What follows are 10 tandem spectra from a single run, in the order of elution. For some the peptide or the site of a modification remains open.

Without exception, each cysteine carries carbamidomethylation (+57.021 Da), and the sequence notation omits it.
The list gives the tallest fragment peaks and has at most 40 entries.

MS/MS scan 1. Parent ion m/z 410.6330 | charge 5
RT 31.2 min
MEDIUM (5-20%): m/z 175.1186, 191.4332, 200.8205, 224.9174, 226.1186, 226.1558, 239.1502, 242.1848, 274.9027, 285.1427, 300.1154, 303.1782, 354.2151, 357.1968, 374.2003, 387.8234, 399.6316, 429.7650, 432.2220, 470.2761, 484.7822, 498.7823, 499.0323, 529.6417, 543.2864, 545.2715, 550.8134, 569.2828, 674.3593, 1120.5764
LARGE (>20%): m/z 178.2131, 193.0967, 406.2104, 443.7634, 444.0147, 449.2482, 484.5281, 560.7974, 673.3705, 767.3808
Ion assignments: 175.1186 (y1), 303.1782 (y2), 432.2220 (y3), 569.2828 (y4), 285.1427 (y4++), 767.3808 (y6), 1120.5764 (y9), 560.7974 (y9++), 374.2003 (y9+++), 673.3705 (y11++), 449.2482 (y11+++), 529.6417 (y13+++), 193.0967 (a2), 226.1186 (int PQ), 226.1558 (int KP), 242.1848 (int IK), 354.2151 (int KPQ), 406.2104 (int YK(gg))
Candidate sequences:
  GYK(gg)IKPKPQKPTHEQR - possible
  GYKIK(gg)PKPQKPTHEQR - unlikely
The site of the modification is ambiguous.

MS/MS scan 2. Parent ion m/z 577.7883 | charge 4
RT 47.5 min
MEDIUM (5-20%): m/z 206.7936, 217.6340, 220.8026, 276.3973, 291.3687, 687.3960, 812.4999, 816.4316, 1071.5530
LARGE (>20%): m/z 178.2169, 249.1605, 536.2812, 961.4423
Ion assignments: 687.3960 (y5), 816.4316 (y6), 1071.5530 (y9), 536.2812 (y9++), 249.1605 (a2)
Candidate sequences:
  YLTNEREPYAPGTEGNVK(gg)R - possible

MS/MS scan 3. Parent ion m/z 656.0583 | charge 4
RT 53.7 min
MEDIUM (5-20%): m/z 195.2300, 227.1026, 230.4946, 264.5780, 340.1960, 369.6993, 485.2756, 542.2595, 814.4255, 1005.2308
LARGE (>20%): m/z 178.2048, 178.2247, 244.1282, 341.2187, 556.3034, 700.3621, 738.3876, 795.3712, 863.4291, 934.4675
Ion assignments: 341.2187 (y3), 485.2756 (y5), 556.3034 (y6), 700.3621 (y8), 863.4291 (y9), 934.4675 (y10), 795.3712 (b7), 227.1026 (int PE), 340.1960 (int K(gg)P)
Candidate sequences:
  VGEVCHITCK(gg)PEYAYGSAGSPPK - probable
Order not fixed by the main ion series: V1-I7, T8-Y13, G16-S17, G19-S20, P21-K23

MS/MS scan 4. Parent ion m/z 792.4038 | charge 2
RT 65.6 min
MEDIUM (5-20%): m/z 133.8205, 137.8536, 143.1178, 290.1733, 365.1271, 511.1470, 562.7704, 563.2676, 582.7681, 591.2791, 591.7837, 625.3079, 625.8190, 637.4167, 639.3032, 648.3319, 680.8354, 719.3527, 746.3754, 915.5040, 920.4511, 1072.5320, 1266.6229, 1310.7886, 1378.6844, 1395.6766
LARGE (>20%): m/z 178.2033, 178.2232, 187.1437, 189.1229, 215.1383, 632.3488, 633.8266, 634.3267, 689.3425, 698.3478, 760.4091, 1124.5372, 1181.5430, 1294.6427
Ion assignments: 189.1229 (y2), 290.1733 (y3), 632.3488 (b4), 760.4091 (b5), 920.4511 (b6), 1124.5372 (b8), 562.7704 (b8++), 1181.5430 (b9), 591.2791 (b9++), 1294.6427 (b10), 1395.6766 (b11), 698.3478 (b11++), 719.3527 (y12-H2O++), 582.7681 (b9-NH3++), 639.3032 (b10-NH3++), 1378.6844 (b11-NH3), 689.3425 (b11-H2O++), 746.3754 (b12-NH3++), 187.1437 (int LT-CO), 215.1383 (int LT), 365.1271 (int CGF), 563.2676 (b8++ M+1), 591.7837 (b9++ M+1)
Candidate sequences:
  KNK(gg)FQCGFGLTIG - likely
  K(gg)NKFQCGFGLTIG - unlikely
The site of the modification is ambiguous.

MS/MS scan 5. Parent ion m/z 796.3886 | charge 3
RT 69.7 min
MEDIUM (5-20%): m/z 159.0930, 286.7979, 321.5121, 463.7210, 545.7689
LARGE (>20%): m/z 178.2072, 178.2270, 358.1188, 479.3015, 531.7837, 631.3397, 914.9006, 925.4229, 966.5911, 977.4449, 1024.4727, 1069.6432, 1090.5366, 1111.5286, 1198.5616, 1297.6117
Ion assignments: 479.3015 (y4), 925.4229 (y8), 1111.5286 (y10), 1198.5616 (y11), 1297.6117 (y12), 977.4449 (b7), 1090.5366 (b8), 545.7689 (b8++), 159.0930 (imm W)
Candidate sequences:
  WAK(gg)DSQFLVSSVTDDDFGKK - probable
Order not fixed by the main ion series: W1-F7, S11-V12, T13-D16, F17-K20

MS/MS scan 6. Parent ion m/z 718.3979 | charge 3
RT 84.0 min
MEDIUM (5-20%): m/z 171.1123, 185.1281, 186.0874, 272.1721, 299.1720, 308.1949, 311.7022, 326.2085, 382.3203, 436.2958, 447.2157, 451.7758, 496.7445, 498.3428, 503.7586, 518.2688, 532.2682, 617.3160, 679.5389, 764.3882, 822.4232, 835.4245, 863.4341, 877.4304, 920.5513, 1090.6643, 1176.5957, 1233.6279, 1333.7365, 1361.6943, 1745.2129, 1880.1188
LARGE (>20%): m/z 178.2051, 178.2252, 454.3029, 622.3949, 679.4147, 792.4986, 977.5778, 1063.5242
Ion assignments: 454.3029 (y4), 622.3949 (y6), 311.7022 (y6++), 679.4147 (y7), 792.4986 (y8), 920.5513 (y9), 977.5778 (y10), 1090.6643 (y11), 617.3160 (b4), 764.3882 (b5), 863.4341 (b6), 496.7445 (b7++), 1063.5242 (b8), 532.2682 (b8++), 1176.5957 (b9), 1233.6279 (b10), 1361.6943 (b11), 436.2958 (y4-H2O), 171.1123 (int LG), 185.1281 (int AL), 186.0874 (int GQ), 299.1720 (int LGQ), 308.1949 (int PPL)
Candidate sequences:
  CTK(gg)LFVEALGQIGPAPPLK - confident
Order not fixed by the main ion series: C1-L4, P14-A15, P16-K19

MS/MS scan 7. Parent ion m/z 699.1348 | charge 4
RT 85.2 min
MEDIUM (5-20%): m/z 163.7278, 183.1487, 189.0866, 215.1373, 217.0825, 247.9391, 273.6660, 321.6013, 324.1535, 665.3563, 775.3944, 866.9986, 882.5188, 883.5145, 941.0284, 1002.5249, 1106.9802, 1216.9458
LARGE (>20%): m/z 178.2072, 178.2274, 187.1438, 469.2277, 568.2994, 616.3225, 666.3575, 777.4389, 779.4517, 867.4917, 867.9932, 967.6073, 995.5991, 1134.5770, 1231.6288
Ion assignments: 666.3575 (y5), 779.4517 (y6), 1134.5770 (y9), 1231.6288 (y10), 616.3225 (y10++), 882.5188 (b7), 995.5991 (b8), 967.6073 (a8), 324.1535 (int PPE), 469.2277 (int PLEE), 568.2994 (int PLEEV), 883.5145 (b7 M+1)
Candidate sequences:
  RLK(gg)AELGIPLEEVPPEEINYLTR - probable
Order not fixed by the main ion series: R1-G7, P9-V13, P15-E17, N19-R23

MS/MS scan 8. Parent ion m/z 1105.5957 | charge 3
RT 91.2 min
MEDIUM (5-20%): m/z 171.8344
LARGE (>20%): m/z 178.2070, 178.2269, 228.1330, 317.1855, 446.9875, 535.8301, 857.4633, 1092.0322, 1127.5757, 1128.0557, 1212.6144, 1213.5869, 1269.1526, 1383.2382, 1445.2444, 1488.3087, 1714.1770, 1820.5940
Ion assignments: 1092.0322 (y19++), 1127.5757 (y20++), 1212.6144 (y22++), 1269.1526 (y23++), 228.1330 (b2)
Candidate sequences:
  LNLPINIIGLAPLCENMPSGK(gg)ANKPGDVVR - possible
  LNLPINIIGLAPLCENMPSGKANK(gg)PGDVVR - unlikely
The site of the modification is ambiguous.

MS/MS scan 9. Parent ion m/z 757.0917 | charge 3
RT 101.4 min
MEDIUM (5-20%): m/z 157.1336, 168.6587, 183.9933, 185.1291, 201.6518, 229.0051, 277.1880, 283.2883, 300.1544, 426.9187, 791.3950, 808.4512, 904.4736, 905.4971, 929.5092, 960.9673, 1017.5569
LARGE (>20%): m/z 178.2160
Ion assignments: 791.3950 (y6), 904.4736 (y7), 1017.5569 (y8), 185.1291 (b2), 300.1544 (b3), 157.1336 (a2)
Candidate sequences:
  LADLK(gg)QLWGLLIEETEKR - probable
Order not fixed by the main ion series: L1-A2, L4-L10, E13-R18

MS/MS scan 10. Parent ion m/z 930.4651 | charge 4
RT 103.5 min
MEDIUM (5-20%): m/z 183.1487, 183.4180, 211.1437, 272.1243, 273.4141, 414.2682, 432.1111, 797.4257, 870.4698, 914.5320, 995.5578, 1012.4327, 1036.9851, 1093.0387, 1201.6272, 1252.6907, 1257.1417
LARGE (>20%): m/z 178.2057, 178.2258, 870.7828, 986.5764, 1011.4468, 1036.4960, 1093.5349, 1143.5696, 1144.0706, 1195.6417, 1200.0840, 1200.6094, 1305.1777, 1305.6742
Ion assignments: 995.5578 (y8), 1036.4960 (y16++), 1093.0387 (y17++), 1143.5696 (y18++), 1305.1777 (y21++), 1011.4468 (b8), 1093.5349 (y9-NH3), 1144.0706 (y18++ M+1), 1305.6742 (y21++ M+1)
Candidate sequences:
  TNFDYLQEVPILTLDVNEDFK(gg)DKYESLVEK - unlikely
  TNFDYLQEVPILTLDVNEDFKDKYESLVEK(gg) - unlikely
  TNFDYLQEVPILTLDVNEDFKDK(gg)YESLVEK - unlikely
The site of the modification is ambiguous.

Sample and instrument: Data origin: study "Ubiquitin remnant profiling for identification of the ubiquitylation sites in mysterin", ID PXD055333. Species: Homo sapiens. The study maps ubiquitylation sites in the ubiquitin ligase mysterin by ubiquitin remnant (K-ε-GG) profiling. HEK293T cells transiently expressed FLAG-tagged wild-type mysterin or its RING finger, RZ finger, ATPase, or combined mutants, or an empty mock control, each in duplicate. Sample conditions: strain: HEK293T; material: cells; genotype: mysterin RING finger mutant (H4014N) overexpression; extract: K-ε-GG ubiquitin remnant peptide enrichment. Peptides were generated by digestion with trypsin. The measurements used Orbitrap Fusion Lumos as the mass spectrometer and HCD for fragmentation.